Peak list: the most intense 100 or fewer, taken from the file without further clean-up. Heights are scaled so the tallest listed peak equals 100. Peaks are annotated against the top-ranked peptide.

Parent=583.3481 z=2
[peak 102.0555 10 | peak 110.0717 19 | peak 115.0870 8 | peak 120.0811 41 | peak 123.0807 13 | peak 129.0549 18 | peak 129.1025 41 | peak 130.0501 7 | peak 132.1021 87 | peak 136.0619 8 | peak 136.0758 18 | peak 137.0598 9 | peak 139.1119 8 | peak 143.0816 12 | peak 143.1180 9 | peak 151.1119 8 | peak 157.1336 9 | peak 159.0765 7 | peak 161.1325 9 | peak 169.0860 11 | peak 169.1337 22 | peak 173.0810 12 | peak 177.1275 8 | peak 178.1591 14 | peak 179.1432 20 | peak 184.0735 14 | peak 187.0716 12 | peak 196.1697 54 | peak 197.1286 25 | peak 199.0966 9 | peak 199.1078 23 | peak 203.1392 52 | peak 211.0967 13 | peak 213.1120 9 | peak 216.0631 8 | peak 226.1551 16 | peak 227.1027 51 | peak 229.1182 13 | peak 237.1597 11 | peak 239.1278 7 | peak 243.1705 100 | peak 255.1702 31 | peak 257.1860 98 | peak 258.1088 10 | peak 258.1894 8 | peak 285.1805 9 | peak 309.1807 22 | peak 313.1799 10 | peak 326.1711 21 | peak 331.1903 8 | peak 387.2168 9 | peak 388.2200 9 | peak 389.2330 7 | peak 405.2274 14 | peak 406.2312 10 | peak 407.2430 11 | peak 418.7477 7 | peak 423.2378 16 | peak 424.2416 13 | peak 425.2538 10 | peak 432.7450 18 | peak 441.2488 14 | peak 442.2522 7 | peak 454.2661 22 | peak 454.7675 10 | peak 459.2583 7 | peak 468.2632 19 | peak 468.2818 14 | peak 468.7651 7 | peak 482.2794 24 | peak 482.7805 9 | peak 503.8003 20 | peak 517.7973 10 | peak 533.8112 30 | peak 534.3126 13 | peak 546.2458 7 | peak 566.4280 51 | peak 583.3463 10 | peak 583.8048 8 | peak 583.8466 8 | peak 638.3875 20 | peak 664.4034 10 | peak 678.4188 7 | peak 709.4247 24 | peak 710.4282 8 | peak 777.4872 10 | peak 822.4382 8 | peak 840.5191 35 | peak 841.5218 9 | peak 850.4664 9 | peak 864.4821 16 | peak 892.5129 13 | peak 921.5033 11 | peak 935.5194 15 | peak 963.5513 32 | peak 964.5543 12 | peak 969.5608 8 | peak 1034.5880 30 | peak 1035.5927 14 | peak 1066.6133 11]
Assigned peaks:
102.0555 → E immonium
132.1021 → y1
169.1337 → a2
197.1286 → b2
203.1392 → y2
258.1088 → internal DAA
326.1711 → b3
468.2818 → internal EPKI
482.2794 → b9(2+)
482.7805 → b9(2+) M+1
517.7973 → b10(2+)
533.8112 → y10(2+)
534.3126 → y10(2+) M+1
583.3463 → precursor(2+)
583.8466 → precursor(2+) M+1
638.3875 → internal PKIIDA
664.4034 → b6
678.4188 → internal PEPKII
777.4872 → b7
840.5191 → y8
841.5218 → y8 M+1
892.5129 → b8
963.5513 → b9
964.5543 → b9 M+1
969.5608 → y9
1034.5880 → b10
1035.5927 → b10 M+1
1066.6133 → y10
Interpretation: VPEPKIIDAAL
P(correct): 99%
Modifications: none | Matched intensity: 31% | Backbone bonds with an ion: 8 of 10 | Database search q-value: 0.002 | Protein: Cytochrome c oxidase subunit 5A, mitochondrial (Cox5a, P12787) | Order taken from the database: P4-I6

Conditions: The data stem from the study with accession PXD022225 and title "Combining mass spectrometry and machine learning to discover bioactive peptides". The biological material was derived from Mus musculus. Experimental condition: material: brain; strain: C57BL/KS; genotype: Lepr db/+; health: lean control; time: age 15 weeks. No protease step here; the peptides were measured undigested. Note that fragmentation was by HCD.